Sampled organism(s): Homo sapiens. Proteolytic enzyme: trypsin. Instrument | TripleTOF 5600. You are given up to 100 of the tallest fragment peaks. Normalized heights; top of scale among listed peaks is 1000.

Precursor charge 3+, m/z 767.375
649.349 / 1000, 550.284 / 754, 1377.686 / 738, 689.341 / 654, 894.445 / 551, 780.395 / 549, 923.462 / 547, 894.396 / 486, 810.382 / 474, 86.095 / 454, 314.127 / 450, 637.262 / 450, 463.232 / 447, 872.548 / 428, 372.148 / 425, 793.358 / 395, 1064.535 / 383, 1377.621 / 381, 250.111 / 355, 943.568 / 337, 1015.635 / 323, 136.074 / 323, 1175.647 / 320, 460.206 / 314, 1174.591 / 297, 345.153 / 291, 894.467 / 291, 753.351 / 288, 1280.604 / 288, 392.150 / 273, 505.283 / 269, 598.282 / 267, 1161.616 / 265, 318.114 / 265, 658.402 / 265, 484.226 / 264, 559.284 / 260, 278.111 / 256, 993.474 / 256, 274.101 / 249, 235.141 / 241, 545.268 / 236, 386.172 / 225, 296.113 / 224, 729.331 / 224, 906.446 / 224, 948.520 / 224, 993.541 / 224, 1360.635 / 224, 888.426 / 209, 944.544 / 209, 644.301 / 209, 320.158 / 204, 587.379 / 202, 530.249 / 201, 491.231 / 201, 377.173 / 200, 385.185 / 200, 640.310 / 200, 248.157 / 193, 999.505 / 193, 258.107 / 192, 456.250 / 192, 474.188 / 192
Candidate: NYGGVYVGLPSEAVNMVSSQTK
Confidence: high, 99%
Modified residues: none; Calculated monoisotopic mass: 2299.1154 Da; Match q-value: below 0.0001; Protein: Overexpressed in colon carcinoma 1 protein (OCC1, Q8TAD7); Protein positions: 37-58
Fragment assignments: y2 = 248.16, y5 = 550.28, y6 = 649.35, y7 = 780.40, y8 = 894.45, y10 = 1064.54, y12 = 1280.60, y13 = 1377.69, y13(2+) = 689.34, b2 = 278.11, b4 = 392.15, b5 = 491.23, b7 = 753.35, b8 = 810.38, b9 = 923.46, y13-NH3 = 1360.64, b3-NH3 = 318.11, b6-NH3 = 637.26, b8-NH3 = 793.36, b9-NH3 = 906.45, a5 = 463.23, internal GVY = 320.16, internal PSEAVN = 598.28, immonium L/I = 86.10, immonium Y = 136.07